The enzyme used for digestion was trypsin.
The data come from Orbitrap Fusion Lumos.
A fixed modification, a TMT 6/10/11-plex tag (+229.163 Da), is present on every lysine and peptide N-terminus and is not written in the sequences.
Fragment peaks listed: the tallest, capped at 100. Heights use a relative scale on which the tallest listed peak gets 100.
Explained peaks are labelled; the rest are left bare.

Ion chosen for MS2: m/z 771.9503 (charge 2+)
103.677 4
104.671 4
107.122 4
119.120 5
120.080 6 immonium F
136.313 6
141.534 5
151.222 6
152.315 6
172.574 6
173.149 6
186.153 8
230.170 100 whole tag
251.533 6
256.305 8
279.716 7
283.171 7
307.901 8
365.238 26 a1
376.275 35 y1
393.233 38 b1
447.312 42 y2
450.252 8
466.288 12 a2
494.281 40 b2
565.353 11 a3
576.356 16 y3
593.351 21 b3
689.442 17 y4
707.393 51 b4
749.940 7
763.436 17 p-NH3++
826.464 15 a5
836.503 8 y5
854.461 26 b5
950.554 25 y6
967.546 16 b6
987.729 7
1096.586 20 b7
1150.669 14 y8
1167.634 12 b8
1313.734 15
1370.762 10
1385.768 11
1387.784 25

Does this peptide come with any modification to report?
No, none.

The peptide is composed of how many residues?
Number of residues: 9.

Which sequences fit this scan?
YTVNFLEAK
ID confidence: 99%